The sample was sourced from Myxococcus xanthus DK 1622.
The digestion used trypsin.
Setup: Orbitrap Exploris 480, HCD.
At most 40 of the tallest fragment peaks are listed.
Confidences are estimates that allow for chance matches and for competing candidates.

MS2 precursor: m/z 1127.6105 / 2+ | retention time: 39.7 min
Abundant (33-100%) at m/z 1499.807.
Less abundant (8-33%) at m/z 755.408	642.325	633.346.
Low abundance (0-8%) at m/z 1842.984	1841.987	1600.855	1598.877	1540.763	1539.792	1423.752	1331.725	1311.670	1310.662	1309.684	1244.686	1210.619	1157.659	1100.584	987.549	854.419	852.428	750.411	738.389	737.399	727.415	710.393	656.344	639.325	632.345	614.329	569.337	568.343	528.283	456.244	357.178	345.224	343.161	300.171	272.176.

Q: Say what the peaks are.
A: 345.224 is y(3), 987.549 is y(9), 1157.659 is y(11), 1244.686 is y(12), 1331.725 is y(13), 1499.807 is y(15), 750.411 is y(15)^2+, 1598.877 is y(16), 1841.987 is y(18), 300.171 is b(2), 528.283 is b(4), 656.344 is b(5), 755.408 is b(6), 614.329 is y(12)-17^2+, 737.399 is b(6)-18, 738.389 is b(6)-17, 272.176 is a(2), 727.415 is a(6), 343.161 is int. DQV, 357.178 is int. LDQ, 456.244 is int. LDQV, 1842.984 is y(18) M+1

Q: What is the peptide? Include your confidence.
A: WLLDQVPASSGISVEVLDVAR, 0.99

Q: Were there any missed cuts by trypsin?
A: Missed sites: 0.